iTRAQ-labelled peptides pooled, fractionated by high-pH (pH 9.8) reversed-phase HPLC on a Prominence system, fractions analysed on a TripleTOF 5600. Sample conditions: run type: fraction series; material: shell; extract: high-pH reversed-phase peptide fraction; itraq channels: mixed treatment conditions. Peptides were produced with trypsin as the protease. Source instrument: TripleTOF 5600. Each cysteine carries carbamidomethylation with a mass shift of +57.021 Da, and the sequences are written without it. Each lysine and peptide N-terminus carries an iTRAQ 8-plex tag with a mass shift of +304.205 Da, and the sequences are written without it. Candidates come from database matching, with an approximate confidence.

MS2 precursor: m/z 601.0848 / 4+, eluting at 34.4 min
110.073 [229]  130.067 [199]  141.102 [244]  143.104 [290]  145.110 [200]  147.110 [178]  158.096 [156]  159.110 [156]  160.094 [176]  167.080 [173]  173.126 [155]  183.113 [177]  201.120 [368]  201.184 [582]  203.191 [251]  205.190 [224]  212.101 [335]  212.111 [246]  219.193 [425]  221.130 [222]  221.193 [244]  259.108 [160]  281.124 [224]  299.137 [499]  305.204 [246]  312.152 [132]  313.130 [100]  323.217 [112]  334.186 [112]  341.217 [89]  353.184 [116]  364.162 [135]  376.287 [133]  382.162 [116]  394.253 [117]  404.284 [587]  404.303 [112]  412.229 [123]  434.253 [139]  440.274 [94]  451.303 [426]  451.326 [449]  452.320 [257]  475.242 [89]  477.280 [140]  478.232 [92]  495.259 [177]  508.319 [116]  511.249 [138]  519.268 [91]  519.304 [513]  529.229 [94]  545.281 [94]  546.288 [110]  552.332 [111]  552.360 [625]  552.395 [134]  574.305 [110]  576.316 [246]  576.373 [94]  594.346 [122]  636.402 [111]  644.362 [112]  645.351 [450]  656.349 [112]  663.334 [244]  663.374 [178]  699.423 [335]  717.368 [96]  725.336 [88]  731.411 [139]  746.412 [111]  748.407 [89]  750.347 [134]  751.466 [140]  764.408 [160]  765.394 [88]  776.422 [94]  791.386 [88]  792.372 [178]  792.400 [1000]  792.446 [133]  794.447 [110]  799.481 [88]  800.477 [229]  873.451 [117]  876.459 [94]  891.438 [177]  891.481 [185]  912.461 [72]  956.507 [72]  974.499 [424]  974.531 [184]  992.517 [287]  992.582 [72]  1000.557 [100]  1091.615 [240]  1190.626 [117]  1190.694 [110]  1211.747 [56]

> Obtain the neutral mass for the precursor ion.
2400.310 Da, found by subtracting 1.00728 from the m/z and multiplying the difference by 4.

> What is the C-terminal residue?
K (lysine).

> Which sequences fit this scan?
VDGSEVTVVPNSLTFTK
Posterior probability: 0.99

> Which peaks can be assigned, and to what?
341.217 = y3-H2O^2, 376.287 = a1, 404.284 = b1, 451.326 = y1, 519.304 = b2, 552.360 = y2, 645.351 = b4-H2O, 663.374 = b4, 699.423 = y3, 764.408 = a5, 792.400 = b5, 800.477 = y4, 873.451 = b6-H2O, 891.481 = b6, 974.499 = b7-H2O, 992.517 = b7

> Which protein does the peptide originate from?
non-specific serine/threonine protein kinase (Ahy_B04g073476, A0A444ZQI3), residues 1711 to 1727.

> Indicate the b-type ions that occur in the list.
b1, b2, b4, b5, b6 and b7.

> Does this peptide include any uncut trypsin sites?
Zero missed sites.

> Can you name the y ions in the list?
y1, y2, y3 and y4.